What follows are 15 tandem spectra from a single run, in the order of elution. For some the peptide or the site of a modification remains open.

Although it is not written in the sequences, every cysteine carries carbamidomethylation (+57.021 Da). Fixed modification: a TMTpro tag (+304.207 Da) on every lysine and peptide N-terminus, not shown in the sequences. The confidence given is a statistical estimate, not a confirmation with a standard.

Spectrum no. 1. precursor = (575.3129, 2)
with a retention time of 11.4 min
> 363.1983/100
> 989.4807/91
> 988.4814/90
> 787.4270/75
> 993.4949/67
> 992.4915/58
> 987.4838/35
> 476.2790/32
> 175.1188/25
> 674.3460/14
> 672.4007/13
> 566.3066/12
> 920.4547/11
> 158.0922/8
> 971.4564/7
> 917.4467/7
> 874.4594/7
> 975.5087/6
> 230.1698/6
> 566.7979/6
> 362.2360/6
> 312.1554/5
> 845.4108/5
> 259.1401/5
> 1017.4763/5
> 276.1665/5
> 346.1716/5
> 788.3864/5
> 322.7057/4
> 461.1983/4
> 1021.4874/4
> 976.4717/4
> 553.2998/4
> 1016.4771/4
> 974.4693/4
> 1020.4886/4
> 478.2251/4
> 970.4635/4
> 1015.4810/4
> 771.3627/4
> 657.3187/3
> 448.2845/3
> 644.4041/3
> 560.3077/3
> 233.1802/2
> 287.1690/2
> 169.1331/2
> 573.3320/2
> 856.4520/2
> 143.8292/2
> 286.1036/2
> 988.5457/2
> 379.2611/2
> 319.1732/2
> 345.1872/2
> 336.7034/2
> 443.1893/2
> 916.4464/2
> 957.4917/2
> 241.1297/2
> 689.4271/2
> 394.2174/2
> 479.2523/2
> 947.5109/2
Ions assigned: 175.1188 = y1 +R | 276.1665 = y2 +T | 363.1983 = y3 +S | 478.2251 = y4 +N(+0.98) | 674.3460 = y6 +PV | 788.3864 = y7 +N | 362.2360 = b1 +G | 476.2790 = b2 +N | 573.3320 = b3 +P | 672.4007 = b4 +V | 787.4270 = b5 +N(+0.98) | 874.4594 = b6 +S | 975.5087 = b7 +T | 158.0922 = y1-NH3 | 259.1401 = y2-NH3 | 345.1872 = y3-H2O | 346.1716 = y3-NH3 | 461.1983 = y4-NH3 | 657.3187 = y6-NH3 | 771.3627 = y7-NH3 | 856.4520 = b6-H2O | 957.4917 = b7-H2O | 448.2845 = a2 | 644.4041 = a4 | 947.5109 = a7 | 566.3066 = precursor-H2O²⁺ | 566.7979 = precursor-NH3²⁺ | 312.1554 = int(PVN(+0.98))
Top hit: GNPVN(+0.98)STR - 0.99

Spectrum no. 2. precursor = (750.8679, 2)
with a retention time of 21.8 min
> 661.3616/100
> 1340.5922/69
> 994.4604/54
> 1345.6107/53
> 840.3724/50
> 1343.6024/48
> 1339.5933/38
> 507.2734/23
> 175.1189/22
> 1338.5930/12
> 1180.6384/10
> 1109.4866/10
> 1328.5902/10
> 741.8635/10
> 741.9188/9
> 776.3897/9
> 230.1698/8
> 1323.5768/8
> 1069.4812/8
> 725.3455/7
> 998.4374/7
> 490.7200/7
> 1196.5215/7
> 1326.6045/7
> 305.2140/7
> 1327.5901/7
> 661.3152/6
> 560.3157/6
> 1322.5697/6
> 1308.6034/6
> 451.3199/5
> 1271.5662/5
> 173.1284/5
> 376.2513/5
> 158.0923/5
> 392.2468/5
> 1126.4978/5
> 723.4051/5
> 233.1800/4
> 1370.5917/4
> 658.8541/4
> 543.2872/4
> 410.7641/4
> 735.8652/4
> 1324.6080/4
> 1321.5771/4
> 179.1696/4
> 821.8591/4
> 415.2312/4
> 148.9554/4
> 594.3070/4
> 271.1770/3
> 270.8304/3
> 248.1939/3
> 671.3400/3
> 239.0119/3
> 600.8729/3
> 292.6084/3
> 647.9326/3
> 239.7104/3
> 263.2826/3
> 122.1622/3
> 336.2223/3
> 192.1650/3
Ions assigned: 175.1189 = y1 +R | 560.3157 = y6 | 661.3616 = y7 +T | 776.3897 = y8 +D | 994.4604 = y10 +SM | 1109.4866 = y11 +D | 392.2468 = b1 +S | 507.2734 = b2 +D | 594.3070 = b3 +S | 725.3455 = b4 +M | 840.3724 = b5 +D | 998.4374 = b7 +TG | 1069.4812 = b8 +A | 1126.4978 = b9 +G | 1326.6045 = b11 +SI | 158.0923 = y1-NH3 | 271.1770 = y2-NH3 | 415.2312 = y4-NH3 | 543.2872 = y6-NH3 | 1308.6034 = b11-H2O | 741.8635 = precursor-H2O²⁺ | 305.2140 = whole tag
Top hit: SDSMDTGAGSIR - 0.99

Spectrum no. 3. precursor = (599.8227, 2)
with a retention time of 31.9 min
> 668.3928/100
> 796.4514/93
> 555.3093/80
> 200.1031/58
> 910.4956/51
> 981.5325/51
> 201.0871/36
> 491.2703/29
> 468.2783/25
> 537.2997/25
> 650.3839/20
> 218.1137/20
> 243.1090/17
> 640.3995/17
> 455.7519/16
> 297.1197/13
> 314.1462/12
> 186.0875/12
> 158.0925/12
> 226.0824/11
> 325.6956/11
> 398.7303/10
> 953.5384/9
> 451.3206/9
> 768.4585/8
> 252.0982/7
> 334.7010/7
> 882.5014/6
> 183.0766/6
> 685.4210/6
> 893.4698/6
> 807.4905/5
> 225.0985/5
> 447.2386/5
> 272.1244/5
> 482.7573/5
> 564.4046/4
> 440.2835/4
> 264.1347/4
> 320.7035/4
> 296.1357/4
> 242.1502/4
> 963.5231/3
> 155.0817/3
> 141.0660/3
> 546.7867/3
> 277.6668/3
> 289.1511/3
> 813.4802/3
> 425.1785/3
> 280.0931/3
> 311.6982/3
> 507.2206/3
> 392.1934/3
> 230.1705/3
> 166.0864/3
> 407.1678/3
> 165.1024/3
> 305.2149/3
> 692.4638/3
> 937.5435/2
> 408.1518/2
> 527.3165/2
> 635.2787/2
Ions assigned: 218.1137 = y2 +QA | 289.1511 = y3 +A | 468.2783 = b1 +Y | 555.3093 = b2 +S | 668.3928 = b3 +I | 796.4514 = b4 +Q | 910.4956 = b5 +N | 981.5325 = b6 +A | 200.1031 = y2-H2O | 201.0871 = y2-NH3 | 272.1244 = y3-NH3 | 537.2997 = b2-H2O | 650.3839 = b3-H2O | 893.4698 = b5-NH3 | 963.5231 = b6-H2O | 440.2835 = a1 | 527.3165 = a2 | 640.3995 = a3 | 768.4585 = a4 | 882.5014 = a5 | 953.5384 = a6 | 158.0925 = int(NA-CO) | 186.0875 = int(NA) | 242.1502 = int(IQ) | 243.1090 = int(QN) | 314.1462 = int(QNA) | 305.2149 = whole tag
Top hit: YSIQNAQA - 0.99

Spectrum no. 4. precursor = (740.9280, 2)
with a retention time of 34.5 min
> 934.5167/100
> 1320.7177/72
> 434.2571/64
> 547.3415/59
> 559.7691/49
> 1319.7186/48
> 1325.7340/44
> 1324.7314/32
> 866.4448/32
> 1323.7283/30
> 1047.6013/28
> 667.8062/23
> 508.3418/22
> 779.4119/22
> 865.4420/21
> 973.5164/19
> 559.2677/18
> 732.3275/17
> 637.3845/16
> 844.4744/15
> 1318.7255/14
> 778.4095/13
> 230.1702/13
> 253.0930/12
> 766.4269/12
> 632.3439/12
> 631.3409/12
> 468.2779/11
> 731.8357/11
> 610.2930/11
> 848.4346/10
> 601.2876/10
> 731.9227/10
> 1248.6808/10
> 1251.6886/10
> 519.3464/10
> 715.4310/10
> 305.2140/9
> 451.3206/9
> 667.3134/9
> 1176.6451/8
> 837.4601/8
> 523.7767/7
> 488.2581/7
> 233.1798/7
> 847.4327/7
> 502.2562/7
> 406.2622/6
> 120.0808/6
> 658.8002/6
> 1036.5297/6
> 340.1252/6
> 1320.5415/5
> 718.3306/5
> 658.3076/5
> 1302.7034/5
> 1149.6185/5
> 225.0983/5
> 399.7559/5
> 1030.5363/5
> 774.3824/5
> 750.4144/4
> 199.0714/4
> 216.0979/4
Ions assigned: 451.3206 = y1 +K | 508.3418 = y2 +G | 637.3845 = y3 +E | 766.4269 = y4 +E | 837.4601 = y5 +A | 934.5167 = y6 +P | 1047.6013 = y7 +L | 434.2571 = b1 +E | 547.3415 = b2 +L | 715.4310 = b4 +PA | 844.4744 = b5 +E | 973.5164 = b6 +E | 1030.5363 = b7 +G | 406.2622 = a1 | 519.3464 = a2 | 731.9227 = precursor-H2O²⁺ | 305.2140 = whole tag
Top hit: ELPAEEGK - 0.99

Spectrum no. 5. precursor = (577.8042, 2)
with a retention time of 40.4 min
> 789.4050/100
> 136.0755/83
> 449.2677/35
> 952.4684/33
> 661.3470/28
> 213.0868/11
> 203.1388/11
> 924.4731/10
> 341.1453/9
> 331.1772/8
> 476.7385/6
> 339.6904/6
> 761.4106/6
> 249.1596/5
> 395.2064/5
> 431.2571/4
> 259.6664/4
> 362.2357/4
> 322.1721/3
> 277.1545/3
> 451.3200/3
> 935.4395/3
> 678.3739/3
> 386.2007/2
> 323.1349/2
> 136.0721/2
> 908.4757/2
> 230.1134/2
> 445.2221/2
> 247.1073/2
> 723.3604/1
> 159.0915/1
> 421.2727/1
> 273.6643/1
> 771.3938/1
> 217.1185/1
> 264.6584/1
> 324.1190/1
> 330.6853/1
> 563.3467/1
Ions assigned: 203.1388 = y2 +LA | 362.2357 = b1 +G | 449.2677 = b2 +S | 661.3470 = b4 +PD | 789.4050 = b5 +Q | 952.4684 = b6 +Y | 431.2571 = b2-H2O | 771.3938 = b5-H2O | 935.4395 = b6-NH3 | 421.2727 = a2 | 761.4106 = a5 | 924.4731 = a6 | 213.0868 = int(PD) | 249.1596 = int(YL-CO) | 277.1545 = int(YL) | 341.1453 = int(PDQ) | 136.0755 = Imm-Y
Top hit: GSPDQYLA - 0.99

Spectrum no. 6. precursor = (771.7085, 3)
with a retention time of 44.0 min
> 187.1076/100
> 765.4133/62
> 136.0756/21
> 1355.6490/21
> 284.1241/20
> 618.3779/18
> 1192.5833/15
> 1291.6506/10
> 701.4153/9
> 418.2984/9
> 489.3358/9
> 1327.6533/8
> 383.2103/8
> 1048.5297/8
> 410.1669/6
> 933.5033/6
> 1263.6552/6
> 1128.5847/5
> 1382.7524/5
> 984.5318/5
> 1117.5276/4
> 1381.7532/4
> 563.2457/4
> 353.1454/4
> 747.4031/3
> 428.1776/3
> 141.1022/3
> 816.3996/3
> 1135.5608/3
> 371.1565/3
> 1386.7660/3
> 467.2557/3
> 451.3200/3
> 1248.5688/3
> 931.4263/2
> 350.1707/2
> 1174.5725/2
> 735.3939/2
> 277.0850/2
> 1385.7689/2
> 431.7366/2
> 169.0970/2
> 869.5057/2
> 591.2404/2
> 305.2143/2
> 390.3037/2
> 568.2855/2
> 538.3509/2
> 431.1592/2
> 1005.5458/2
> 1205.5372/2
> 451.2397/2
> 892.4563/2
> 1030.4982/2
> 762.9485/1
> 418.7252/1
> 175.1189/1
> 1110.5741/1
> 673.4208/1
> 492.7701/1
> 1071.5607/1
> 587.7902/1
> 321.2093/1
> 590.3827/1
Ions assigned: 175.1189 = y1 +R | 816.3996 = y6 | 931.4263 = y7 +D | 1030.4982 = y8 +V | 1117.5276 = y9 +S | 1248.5688 = y10 +M | 735.3939 = b5 | 1048.5297 = b8-NH3 | 305.2143 = whole tag
Top hit: SATGNTTQMSVDHDEFLR - 0.90

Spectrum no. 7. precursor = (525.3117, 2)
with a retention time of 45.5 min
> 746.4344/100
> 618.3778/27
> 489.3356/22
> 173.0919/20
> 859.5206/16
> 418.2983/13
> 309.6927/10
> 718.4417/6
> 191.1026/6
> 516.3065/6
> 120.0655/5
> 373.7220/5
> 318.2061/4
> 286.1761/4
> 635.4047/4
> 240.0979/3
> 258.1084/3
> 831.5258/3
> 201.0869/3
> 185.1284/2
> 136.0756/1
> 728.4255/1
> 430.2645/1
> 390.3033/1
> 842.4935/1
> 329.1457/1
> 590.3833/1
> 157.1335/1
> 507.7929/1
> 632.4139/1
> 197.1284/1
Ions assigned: 120.0655 = y1 +T | 191.1026 = y2 +A | 418.2983 = b1 +L | 489.3356 = b2 +A | 618.3778 = b3 +E | 746.4344 = b4 +Q | 859.5206 = b5 +I | 173.0919 = y2-H2O | 286.1761 = y3-H2O | 728.4255 = b4-H2O | 842.4935 = b5-NH3 | 390.3033 = a1 | 590.3833 = a3 | 718.4417 = a4 | 831.5258 = a5 | 516.3065 = precursor-H2O²⁺ | 157.1335 = int(IA-CO) | 185.1284 = int(IA) | 201.0869 = int(AE) | 240.0979 = int(EQ-H2O) | 258.1084 = int(EQ) | 329.1457 = int(AEQ)
Top hit: LAEQIAT - 0.99

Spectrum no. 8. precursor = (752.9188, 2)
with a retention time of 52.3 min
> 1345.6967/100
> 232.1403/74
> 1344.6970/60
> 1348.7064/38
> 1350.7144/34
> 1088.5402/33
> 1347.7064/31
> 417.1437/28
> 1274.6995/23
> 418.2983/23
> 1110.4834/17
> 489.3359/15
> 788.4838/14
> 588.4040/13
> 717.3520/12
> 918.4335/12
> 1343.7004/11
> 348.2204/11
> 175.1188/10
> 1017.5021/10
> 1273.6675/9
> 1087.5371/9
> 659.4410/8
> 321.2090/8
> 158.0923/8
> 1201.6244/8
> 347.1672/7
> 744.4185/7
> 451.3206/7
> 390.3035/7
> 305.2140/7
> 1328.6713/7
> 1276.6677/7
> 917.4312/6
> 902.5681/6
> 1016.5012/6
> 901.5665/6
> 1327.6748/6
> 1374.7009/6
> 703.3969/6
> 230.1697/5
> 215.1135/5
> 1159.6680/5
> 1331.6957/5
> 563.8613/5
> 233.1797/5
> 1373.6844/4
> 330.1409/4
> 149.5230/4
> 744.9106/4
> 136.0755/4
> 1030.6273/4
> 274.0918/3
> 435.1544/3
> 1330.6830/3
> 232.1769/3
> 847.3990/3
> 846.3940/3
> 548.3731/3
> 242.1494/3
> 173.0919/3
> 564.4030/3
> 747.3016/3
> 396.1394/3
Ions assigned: 175.1188 = y1 +R | 232.1403 = y2 +G | 347.1672 = y3 +N(+0.98) | 717.3520 = y6 +LQE | 846.3940 = y7 +E | 917.4312 = y8 +A | 1016.5012 = y9 +V | 1087.5371 = y10 +A | 418.2983 = b1 +L | 489.3359 = b2 +A | 588.4040 = b3 +V | 659.4410 = b4 +A | 788.4838 = b5 +E | 901.5665 = b6 +L | 158.0923 = y1-NH3 | 215.1135 = y2-NH3 | 330.1409 = y3-NH3 | 390.3035 = a1 | 242.1494 = int(AVA) | 305.2140 = whole tag | 847.3990 = y7+i | 902.5681 = b6+i
Top hit: LAVAELQEN(+0.98)GR - 0.99

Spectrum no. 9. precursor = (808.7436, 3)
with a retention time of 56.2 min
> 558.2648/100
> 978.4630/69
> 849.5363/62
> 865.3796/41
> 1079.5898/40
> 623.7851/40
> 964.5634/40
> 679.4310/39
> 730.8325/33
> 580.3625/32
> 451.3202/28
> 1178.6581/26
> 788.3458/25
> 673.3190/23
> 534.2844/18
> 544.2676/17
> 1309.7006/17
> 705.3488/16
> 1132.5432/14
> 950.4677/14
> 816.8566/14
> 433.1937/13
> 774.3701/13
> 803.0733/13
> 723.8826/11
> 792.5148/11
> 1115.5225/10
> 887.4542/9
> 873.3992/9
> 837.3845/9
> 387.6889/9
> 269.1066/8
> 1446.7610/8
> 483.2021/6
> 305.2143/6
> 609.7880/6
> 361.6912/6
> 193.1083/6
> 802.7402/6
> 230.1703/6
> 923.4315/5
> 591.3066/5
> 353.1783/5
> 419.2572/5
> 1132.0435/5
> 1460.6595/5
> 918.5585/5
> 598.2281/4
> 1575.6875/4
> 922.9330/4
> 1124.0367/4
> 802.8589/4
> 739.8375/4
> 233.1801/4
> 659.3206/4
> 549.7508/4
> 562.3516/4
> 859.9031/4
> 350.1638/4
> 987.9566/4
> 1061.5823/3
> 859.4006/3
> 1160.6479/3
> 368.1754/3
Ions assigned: 451.3202 = y1 +K | 580.3625 = y2 +E | 679.4310 = y3 +V | 792.5148 = y4 +I | 849.5363 = y5 +G | 964.5634 = y6 +N(+0.98) | 1079.5898 = y7 +D | 1178.6581 = y8 +V | 1309.7006 = y9 +M | 1446.7610 = y10 +H | 723.8826 = y10²⁺ | 419.2572 = b1 +N | 534.2844 = b2 +D | 591.3066 = b3 +G | 705.3488 = b4 +N | 865.3796 = b5 +C | 978.4630 = b6 +I | 1115.5225 = b7 +H | 558.2648 = b7²⁺ | 623.7851 = b8²⁺ +M | 673.3190 = b9²⁺ +V | 1460.6595 = b10 +D | 730.8325 = b10²⁺ | 1575.6875 = b11 +N(+0.98) | 788.3458 = b11²⁺ | 816.8566 = b12²⁺ +G | 873.3992 = b13²⁺ +I | 922.9330 = b14²⁺ +V | 562.3516 = y2-H2O | 1061.5823 = y7-H2O | 1160.6479 = y8-H2O | 549.7508 = b7-NH3²⁺ | 837.3845 = a5 | 950.4677 = a6 | 802.7402 = precursor-H2O³⁺ | 803.0733 = precursor-NH3³⁺ | 269.1066 = int(HM) | 368.1754 = int(HMV) | 483.2021 = int(HMVD) | 305.2143 = whole tag | 923.4315 = b14²⁺+i
Top hit: NDGNCIHMVDN(+0.98)GIVEK - 0.99

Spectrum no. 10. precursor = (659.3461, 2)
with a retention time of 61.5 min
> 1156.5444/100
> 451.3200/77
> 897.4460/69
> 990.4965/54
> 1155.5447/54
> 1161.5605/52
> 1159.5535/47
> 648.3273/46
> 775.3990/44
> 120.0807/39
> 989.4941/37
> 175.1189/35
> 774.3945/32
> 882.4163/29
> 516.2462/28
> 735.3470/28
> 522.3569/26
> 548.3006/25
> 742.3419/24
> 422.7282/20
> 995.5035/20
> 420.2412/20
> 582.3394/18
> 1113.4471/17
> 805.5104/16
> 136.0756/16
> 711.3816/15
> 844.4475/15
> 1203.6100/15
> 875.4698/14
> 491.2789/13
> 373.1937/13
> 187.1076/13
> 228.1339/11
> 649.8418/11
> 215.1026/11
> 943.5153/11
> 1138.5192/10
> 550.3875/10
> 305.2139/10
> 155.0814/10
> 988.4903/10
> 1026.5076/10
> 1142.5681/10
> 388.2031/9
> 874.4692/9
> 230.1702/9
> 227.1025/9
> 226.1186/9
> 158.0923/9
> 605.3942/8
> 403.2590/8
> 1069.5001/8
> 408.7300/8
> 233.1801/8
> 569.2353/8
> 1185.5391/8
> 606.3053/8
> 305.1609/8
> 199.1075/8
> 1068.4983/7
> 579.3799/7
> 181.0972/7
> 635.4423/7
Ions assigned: 175.1189 = y1 +R | 582.3394 = y4 +FLF | 711.3816 = y5 +E | 897.4460 = y7 +GE | 420.2412 = b1 +D | 606.3053 = b3 +GE | 735.3470 = b4 +E | 882.4163 = b5 +F | 995.5035 = b6 +L | 1142.5681 = b7 +F | 158.0923 = y1-NH3 | 305.1609 = y2-NH3 | 649.8418 = precursor-H2O²⁺ | 120.0807 = Imm-F | 305.2139 = whole tag
Top hit: DGEEFLFR picked at isotope +1 - 0.99

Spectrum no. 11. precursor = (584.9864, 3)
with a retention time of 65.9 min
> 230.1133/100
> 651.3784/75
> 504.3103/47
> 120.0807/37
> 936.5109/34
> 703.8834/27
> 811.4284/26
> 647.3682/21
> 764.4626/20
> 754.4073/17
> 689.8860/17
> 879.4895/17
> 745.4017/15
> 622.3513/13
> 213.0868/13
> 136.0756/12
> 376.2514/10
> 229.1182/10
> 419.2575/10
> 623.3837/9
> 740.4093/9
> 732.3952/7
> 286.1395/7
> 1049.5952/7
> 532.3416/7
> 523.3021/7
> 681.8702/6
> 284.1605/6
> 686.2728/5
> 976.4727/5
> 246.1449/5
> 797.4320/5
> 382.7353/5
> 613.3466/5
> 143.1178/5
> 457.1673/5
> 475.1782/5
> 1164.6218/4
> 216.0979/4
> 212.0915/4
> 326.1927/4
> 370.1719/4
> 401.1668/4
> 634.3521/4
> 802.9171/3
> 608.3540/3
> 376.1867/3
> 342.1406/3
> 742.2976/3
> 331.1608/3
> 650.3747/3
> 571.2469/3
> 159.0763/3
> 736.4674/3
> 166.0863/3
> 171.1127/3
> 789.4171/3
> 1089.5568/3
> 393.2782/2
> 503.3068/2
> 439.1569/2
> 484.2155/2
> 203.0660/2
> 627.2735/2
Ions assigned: 246.1449 = y2 +NL | 419.2575 = b1 +N | 532.3416 = b2 +L | 647.3682 = b3 +D | 523.3021 = b6²⁺ +IER | 622.3513 = b8²⁺ +PT | 703.8834 = b9²⁺ +Y | 754.4073 = b10²⁺ +T | 811.4284 = b11²⁺ +N | 229.1182 = y2-NH3 | 976.4727 = y8-NH3 | 1089.5568 = y9-NH3 | 613.3466 = b8-H2O²⁺ | 745.4017 = b10-H2O²⁺ | 802.9171 = b11-NH3²⁺ | 136.0756 = Imm-Y
Top hit: NLDIERPTYTNL - 0.99

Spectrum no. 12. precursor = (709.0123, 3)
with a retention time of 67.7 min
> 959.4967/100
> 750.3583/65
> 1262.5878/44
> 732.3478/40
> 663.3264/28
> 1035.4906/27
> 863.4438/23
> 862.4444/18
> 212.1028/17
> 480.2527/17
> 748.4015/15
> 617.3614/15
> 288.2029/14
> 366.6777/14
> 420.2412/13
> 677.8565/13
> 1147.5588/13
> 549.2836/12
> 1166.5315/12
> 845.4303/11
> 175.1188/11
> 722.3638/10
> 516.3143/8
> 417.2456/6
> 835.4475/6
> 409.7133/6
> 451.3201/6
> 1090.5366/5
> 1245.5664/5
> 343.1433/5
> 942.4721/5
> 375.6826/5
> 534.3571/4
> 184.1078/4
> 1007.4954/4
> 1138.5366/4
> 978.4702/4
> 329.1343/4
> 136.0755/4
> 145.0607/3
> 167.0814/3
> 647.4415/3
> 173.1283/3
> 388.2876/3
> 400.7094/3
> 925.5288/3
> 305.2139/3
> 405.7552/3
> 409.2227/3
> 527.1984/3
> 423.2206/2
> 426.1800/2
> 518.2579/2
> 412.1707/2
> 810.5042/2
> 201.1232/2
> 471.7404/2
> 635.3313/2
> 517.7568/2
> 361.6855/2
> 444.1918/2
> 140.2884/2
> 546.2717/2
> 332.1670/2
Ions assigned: 175.1188 = y1 +R | 288.2029 = y2 +L | 417.2456 = y3 +E | 516.3143 = y4 +V | 617.3614 = y5 +T | 748.4015 = y6 +M | 862.4444 = y7 +N | 959.4967 = y8 +P | 480.2527 = y8²⁺ | 1090.5366 = y9 +M | 1147.5588 = y10 +G | 1262.5878 = y11 +N(+0.98) | 420.2412 = b1 +D | 549.2836 = b2 +E | 663.3264 = b3 +N | 750.3583 = b4 +S | 863.4438 = b5 +I | 978.4702 = b6 +N(+0.98) | 1035.4906 = b7 +G | 1166.5315 = b8 +M | 942.4721 = y8-NH3 | 471.7404 = y8-NH3²⁺ | 732.3478 = b4-H2O | 845.4303 = b5-H2O | 1245.5664 = b9-H2O | 635.3313 = a3 | 722.3638 = a4 | 835.4475 = a5 | 1007.4954 = a7 | 1138.5366 = a8 | 173.1283 = int(SI-CO) | 184.1078 = int(PN-CO) | 201.1232 = int(SI) | 212.1028 = int(PN) | 343.1433 = int(MPN) | 444.1918 = int(PNMT) | 305.2139 = whole tag
Top hit: DENSIN(+0.98)GMPNMTVELR - 0.99

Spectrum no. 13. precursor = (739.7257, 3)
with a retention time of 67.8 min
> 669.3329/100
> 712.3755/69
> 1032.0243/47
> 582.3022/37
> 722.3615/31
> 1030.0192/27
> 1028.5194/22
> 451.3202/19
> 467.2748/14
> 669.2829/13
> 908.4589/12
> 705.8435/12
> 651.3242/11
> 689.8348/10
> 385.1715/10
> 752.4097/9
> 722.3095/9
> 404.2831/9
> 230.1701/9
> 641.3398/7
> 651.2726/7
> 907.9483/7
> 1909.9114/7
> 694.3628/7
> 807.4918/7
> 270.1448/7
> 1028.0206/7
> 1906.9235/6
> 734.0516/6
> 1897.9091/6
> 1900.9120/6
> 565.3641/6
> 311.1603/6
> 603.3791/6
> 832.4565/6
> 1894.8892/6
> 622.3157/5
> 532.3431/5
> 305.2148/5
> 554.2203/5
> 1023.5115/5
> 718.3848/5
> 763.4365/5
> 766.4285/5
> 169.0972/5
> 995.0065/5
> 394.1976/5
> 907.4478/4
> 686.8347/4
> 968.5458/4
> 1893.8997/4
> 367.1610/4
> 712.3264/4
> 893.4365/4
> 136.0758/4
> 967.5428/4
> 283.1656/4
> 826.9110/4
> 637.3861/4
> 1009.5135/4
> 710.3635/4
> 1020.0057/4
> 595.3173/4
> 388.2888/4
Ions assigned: 451.3202 = y1 +K | 565.3641 = y2 +N | 807.4918 = y4 +LE | 622.3157 = y8²⁺ | 686.8347 = y9²⁺ +E | 907.4478 = y13²⁺ | 404.2831 = b1 +V | 532.3431 = b2 +Q | 603.3791 = b3 +A | 734.0516 = precursor-NH3³⁺ | 305.2148 = whole tag | 907.9483 = y13²⁺+i
Top hit: VQALEEANNDLENK and a sodium ion in place of a proton (+21.982 Da), position not fixed by the fragments - 0.40

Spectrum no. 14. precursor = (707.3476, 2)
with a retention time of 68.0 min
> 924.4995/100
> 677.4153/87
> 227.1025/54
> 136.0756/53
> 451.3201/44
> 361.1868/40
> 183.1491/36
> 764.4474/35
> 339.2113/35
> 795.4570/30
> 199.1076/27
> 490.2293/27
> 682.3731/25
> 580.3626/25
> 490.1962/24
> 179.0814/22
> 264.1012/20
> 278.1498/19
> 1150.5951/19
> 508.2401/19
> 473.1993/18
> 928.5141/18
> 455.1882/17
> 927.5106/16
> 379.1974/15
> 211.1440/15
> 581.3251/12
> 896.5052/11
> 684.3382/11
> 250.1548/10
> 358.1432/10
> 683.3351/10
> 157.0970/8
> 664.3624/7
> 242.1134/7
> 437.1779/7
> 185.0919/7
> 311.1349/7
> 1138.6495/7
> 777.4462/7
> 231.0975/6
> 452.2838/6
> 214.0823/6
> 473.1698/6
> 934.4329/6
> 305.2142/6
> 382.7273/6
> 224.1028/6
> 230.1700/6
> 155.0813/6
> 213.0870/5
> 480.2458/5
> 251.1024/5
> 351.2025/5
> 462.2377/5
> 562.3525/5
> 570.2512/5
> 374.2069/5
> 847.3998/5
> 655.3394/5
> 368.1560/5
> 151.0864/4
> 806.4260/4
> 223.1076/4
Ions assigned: 264.1012 = y2 +MN | 490.1962 = y4 +PE | 452.2838 = b1 +F | 581.3251 = b2 +E | 682.3731 = b3 +T | 795.4570 = b4 +L | 924.4995 = b5 +E | 1150.5951 = b7 +PE | 473.1698 = y4-NH3 | 664.3624 = b3-H2O | 777.4462 = b4-H2O | 896.5052 = a5 | 358.1432 = int(PEM) | 305.2142 = whole tag
Top hit: FETLEPEMN - 0.99

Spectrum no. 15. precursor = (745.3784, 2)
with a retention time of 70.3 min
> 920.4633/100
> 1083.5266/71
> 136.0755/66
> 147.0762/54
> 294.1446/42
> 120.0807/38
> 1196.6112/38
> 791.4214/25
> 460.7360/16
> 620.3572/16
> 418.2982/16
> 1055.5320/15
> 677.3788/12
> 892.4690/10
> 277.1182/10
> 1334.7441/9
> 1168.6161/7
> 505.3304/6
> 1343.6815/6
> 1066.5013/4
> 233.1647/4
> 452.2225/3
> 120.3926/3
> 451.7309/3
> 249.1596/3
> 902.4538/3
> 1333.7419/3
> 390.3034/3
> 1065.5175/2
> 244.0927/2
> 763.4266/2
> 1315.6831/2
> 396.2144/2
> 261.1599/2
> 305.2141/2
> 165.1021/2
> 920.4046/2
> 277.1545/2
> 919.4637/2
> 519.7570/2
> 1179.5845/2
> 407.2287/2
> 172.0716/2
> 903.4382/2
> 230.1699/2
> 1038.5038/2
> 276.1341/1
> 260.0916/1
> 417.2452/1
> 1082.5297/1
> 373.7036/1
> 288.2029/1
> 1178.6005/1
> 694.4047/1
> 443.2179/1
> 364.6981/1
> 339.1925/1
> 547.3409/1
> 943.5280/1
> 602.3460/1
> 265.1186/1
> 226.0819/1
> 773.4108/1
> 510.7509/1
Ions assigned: 147.0762 = y1 +Q | 294.1446 = y2 +F | 407.2287 = y3 +L | 418.2982 = b1 +L | 505.3304 = b2 +S | 620.3572 = b3 +D | 677.3788 = b4 +G | 791.4214 = b5 +N | 920.4633 = b6 +E | 1083.5266 = b7 +Y | 1196.6112 = b8 +L | 1343.6815 = b9 +F | 276.1341 = y2-H2O | 277.1182 = y2-NH3 | 602.3460 = b3-H2O | 773.4108 = b5-H2O | 902.4538 = b6-H2O | 903.4382 = b6-NH3 | 1065.5175 = b7-H2O | 1066.5013 = b7-NH3 | 1178.6005 = b8-H2O | 1179.5845 = b8-NH3 | 390.3034 = a1 | 763.4266 = a5 | 892.4690 = a6 | 1055.5320 = a7 | 1168.6161 = a8 | 1315.6831 = a9 | 172.0716 = int(GN) | 226.0819 = int(NE-H2O) | 233.1647 = int(LF-CO) | 244.0927 = int(NE) | 249.1596 = int(YL-CO) | 261.1599 = int(LF) | 277.1545 = int(YL) | 120.0807 = Imm-F | 136.0755 = Imm-Y | 305.2141 = whole tag
Top hit: LSDGNEYLFQ - 0.99

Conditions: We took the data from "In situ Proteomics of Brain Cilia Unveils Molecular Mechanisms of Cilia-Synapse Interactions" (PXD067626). Sample from Mus musculus. Conditions of this sample: extract: streptavidin-enriched biotinylated proteins; fraction: fraction 3. Enzyme: trypsin. Note that fragmentation was by HCD.